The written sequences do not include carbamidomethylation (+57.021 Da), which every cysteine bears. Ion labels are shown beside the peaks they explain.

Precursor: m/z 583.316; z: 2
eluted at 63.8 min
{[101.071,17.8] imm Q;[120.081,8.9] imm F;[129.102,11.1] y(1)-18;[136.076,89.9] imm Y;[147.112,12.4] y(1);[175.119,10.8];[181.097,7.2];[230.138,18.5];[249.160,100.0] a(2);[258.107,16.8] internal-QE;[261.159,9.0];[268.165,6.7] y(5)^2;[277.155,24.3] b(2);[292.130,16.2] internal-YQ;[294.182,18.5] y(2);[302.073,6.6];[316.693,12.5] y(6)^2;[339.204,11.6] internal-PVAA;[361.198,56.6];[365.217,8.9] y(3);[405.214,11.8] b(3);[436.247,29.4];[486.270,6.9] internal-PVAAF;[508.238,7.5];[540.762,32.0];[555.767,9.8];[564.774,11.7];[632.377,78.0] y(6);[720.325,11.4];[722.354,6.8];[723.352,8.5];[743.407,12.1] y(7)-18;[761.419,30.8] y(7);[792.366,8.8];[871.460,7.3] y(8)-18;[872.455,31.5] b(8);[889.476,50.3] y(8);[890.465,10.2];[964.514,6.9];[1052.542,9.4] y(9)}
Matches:
- LYQEPVAAFK - very strong, 99%
Modified residues: none | Elemental formula: C56H84N12O15 | Calculated mass: 1164.6179 Da | Intensity explained: 70% | Bonds covered: 8 of 9 | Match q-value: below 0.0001 | Species: Liquorilactobacillus hordei | Measured neutral mass: 1164.617 Da | Residues the ladder does not order: V6-A7

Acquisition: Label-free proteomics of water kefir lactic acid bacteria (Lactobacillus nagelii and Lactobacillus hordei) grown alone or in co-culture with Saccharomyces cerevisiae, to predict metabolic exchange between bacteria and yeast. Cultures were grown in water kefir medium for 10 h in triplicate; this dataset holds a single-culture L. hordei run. Sample details: organism: Liquorilactobacillus hordei; strain: TMW 1.1822; material: whole culture cells; treatment: none (single culture); time: 10 hour; medium: water kefir medium. Peptides were produced with trypsin as the protease. Measured on Q Exactive HF (HCD).